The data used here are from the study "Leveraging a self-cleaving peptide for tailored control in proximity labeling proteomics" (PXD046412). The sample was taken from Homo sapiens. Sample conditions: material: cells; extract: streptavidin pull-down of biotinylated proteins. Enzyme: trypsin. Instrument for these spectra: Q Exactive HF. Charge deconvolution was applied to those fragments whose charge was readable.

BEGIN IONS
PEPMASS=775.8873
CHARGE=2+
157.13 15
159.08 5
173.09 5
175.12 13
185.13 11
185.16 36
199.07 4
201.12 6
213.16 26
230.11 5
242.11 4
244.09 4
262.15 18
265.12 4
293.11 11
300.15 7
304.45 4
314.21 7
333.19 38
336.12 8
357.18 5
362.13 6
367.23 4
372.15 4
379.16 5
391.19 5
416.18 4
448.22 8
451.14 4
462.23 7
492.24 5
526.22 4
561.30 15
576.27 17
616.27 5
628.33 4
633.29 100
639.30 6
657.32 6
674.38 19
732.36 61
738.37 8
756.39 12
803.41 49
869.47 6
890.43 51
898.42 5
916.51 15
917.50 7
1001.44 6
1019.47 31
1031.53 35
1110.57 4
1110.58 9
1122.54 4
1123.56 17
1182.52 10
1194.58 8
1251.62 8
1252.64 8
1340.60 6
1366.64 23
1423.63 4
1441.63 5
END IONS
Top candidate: LADGYDLEILDGTR
Estimated probability: 0.99
Mods: none | Elemental formula: C67H107N17O25 | Monoisotopic mass: 1549.7624 Da | Precursor error: -1.5 ppm | Share of listed intensity explained: 33% | Backbone bonds with an ion: 11 of 13 | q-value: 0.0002 | Organism: Homo sapiens | Termini: one end was not made by the enzyme | Order taken from the database: L1-A2, G12-T13
Interpreted peaks: 157.13: a2; 175.12: y1; 185.13: b2; 244.09: internal ADG; 300.15: b3; 333.19: y3; 336.12: internal DGY; 357.18: b4; 448.22: y4; 451.14: internal DGYD; 561.30: y5; 674.38: y6; 803.41: y7; 916.51: y8; 1031.53: y9; 1194.58: y10; 1251.62: y11; 1366.64: y12